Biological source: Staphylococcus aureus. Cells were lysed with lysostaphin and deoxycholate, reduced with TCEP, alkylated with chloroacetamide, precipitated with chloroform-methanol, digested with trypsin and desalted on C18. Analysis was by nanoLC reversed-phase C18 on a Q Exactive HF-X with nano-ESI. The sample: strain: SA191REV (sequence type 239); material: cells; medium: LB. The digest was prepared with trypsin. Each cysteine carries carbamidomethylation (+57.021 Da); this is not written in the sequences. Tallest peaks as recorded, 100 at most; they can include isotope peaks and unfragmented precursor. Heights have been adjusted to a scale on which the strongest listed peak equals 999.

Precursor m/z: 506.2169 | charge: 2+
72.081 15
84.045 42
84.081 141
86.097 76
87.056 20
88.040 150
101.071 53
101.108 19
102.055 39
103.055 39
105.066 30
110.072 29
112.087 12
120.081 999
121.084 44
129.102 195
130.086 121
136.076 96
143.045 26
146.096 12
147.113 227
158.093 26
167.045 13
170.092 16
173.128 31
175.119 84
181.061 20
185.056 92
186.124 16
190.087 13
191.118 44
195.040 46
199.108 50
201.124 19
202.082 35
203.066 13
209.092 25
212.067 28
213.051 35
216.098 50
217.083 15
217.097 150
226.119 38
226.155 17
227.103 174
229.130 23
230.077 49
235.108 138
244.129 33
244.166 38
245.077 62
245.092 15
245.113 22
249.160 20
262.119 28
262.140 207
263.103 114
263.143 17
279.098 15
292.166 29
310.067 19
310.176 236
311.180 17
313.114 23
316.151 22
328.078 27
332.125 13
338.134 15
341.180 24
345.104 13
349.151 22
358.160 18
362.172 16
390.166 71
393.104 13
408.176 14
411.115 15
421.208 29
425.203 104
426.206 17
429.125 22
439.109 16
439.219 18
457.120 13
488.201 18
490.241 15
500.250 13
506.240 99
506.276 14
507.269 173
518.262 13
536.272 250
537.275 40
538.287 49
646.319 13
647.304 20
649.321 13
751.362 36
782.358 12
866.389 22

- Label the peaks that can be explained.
  147.11: y1, 262.14: y2, 129.10: y1-H2O, 88.04: a1, 84.08: imm K-NH3, 130.09: y1-NH3, 425.20: y3, 136.08: imm Y, 86.10: imm L/I, 230.08: b2, 538.29: y4, 84.05: imm E-H2O, 102.06: imm E, 213.05: b2-NH3, 202.08: a2, 244.13: y2-H2O, 212.07: b2-H2O, 328.08: b3-NH3, 245.11: y2-NH3, 87.06: imm N, 101.11: imm K, 358.16: int DEL, 426.21: y3 isotope, 263.14: y2 isotope, 408.18: y3-NH3, 345.10: b3, 457.12: b4-NH3, 649.32: y5-H2O, 782.36: y6

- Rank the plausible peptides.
  1) DNDELYDK 0.99

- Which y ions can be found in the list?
  y1, y2, y3, y4 and y6.

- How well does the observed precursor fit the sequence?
  Referenced to the computed m/z of 506.2169, the error is 0.0 ppm.

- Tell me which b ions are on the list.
  b2 and b3.